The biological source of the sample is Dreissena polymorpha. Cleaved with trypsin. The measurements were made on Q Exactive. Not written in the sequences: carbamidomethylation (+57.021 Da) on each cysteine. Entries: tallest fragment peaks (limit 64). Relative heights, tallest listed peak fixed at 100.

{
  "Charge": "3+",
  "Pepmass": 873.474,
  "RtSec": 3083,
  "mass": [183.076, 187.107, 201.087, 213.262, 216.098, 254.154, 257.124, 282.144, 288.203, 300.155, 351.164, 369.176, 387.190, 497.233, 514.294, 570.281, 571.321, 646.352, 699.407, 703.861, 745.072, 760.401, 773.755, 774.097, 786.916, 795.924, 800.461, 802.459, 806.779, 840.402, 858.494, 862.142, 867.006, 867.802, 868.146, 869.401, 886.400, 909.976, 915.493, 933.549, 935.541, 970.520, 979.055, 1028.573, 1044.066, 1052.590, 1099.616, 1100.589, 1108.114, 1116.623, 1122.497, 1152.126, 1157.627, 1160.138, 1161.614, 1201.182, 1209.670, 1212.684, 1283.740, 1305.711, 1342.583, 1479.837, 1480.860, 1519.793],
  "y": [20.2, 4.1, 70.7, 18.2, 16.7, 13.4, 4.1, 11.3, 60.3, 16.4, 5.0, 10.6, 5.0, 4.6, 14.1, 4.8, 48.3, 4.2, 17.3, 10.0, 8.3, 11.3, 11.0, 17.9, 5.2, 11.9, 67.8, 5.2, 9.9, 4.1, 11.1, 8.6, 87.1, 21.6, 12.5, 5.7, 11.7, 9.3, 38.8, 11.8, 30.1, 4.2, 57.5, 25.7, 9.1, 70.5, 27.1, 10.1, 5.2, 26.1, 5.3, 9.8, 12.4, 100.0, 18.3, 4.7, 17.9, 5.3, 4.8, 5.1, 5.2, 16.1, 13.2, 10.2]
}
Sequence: EAVSQFSHPRPVAIALDTKGPEIR - very strong, 99%
Formula: C116H188N34O35
Calculated monoisotopic mass: 2617.3976 Da
Bonds covered: 18 of 23
From protein: Pyruvate kinase (DPMN_181123, A0A9D4I507)
Position in protein: 149-172
Observed mass: 2617.400 Da
Residues the ladder does not order: E1-A2, P9-R10, P11-V12, P21-E22, I23-R24
Identified fragments: b2-H2O = 183.076, VS internal = 187.107, b2 = 201.087, SQ internal = 216.098, b3-H2O = 282.144, y2 = 288.203, b3 = 300.155, b4-H2O = 369.176, b4 = 387.190, b5-H2O = 497.233, y4 = 514.294, b10(2+) = 570.281, y5 = 571.321, y6 = 699.407, b13(2+) = 703.861, b14(2+) = 760.401, y21(3+) = 773.755, b15-H2O(2+) = 786.916, b15(2+) = 795.924, y7 = 800.461, y22(3+) = 806.779, y16-NH3(2+) = 858.494, y16(2+) = 867.006, precursor-NH3(3+) = 867.802, b8 = 886.400, b17(2+) = 909.976, y8 = 915.493, y17(2+) = 935.541, y18-NH3(2+) = 970.520, y18(2+) = 979.055, y9 = 1028.573, b20-H2O(2+) = 1044.066, y19(2+) = 1052.590, y10 = 1099.616, y20-NH3(2+) = 1108.114, y20(2+) = 1116.623, y21(2+) = 1160.138, y22(2+) = 1209.670, y11 = 1212.684, y12 = 1283.740, y14 = 1479.837, b14 = 1519.793